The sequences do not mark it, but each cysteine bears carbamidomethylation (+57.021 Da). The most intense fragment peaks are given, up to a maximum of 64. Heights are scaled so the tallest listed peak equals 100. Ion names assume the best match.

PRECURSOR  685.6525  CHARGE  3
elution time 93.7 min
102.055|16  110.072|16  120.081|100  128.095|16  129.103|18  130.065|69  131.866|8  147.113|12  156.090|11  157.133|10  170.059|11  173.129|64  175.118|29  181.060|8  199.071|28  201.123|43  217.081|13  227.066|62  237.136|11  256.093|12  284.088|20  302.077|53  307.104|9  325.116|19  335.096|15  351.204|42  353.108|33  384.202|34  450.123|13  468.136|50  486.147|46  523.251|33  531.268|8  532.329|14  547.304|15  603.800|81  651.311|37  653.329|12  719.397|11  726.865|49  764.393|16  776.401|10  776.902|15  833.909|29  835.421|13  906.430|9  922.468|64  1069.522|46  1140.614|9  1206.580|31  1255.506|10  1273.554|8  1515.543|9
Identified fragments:
102.06  a_1
110.07  H immonium
120.08  F immonium
129.10  y_1-18
147.11  y_1
217.08  a_2
227.07  b_2-18
237.14  int(VH)
284.09  b_3-18
351.20  y_3
384.20  int(FVH)
486.15  b_5-18
523.25  y_5
531.27  int(FVHF)
603.80  y_11^2+
651.31  y_6
653.33  y_12^2+
726.87  y_13^2+
764.39  y_7
776.40  y_14^2+
776.90  y_14^2+ M+1
833.91  y_15^2+
835.42  y_8
922.47  y_9
1069.52  y_10
1206.58  y_11
1273.55  b_12-18
Peptide matches:
  EDGSDVFVHFSAIQGDGFK | 0.99
Modifications: none; Calculated mass: 2053.9381 Da; Share of listed intensity explained: 59%; Bond coverage: 13 of 18; Residues whose order the peaks leave open: E1-S4, G15-D16, G17-F18

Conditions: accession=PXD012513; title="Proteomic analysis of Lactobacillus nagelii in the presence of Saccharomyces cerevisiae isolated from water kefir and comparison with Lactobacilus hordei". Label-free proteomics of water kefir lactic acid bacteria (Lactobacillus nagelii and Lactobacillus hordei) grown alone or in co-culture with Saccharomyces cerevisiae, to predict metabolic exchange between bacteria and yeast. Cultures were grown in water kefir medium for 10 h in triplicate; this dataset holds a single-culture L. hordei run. The proteins had been digested by trypsin. Mass spectrometer: Q Exactive HF. Fragmentation method: HCD.